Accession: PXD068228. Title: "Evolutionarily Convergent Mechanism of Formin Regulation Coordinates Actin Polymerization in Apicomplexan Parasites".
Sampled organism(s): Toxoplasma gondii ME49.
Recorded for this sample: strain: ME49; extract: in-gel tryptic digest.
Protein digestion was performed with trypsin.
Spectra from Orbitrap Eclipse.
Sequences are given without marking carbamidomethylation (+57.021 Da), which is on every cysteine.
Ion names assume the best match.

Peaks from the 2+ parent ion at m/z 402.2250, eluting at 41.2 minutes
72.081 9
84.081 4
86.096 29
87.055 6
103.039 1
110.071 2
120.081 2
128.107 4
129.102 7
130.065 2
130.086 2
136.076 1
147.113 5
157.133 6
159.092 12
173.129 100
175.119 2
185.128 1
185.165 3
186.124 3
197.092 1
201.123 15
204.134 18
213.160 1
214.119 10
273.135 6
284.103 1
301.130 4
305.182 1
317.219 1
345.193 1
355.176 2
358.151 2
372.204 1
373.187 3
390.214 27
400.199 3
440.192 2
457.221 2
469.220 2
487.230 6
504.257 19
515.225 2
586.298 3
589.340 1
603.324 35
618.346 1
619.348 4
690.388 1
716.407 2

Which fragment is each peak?
ion	m/z
y1 +K	147.113
y2 +G	204.134
y3 +W	390.214
y4 +N	504.257
y5 +V	603.324
y6 +L	716.407
b2 +SL	201.123
y1-H2O	129.102
y1-NH3	130.086
y2-H2O	186.124
y3-H2O	372.204
y3-NH3	373.187
y4-NH3	487.230
y5-NH3	586.298
a2	173.129
int(LV-CO)	185.165
int(LV)	213.160
int(VN)	214.119
int(NW-CO)	273.135
int(NW)	301.130
int(NWG)	358.151
int(VNW)	400.199
int(VNWG)	457.221
imm. V	72.081
imm. K-NH3	84.081
imm. L/I	86.096
imm. N	87.055
imm. W	159.092

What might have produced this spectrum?
SLVNWGK
Estimated probability: 0.99

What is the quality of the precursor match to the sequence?
Calculated m/z 402.2241 implies an error of +2.1 ppm.

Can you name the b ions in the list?
b2.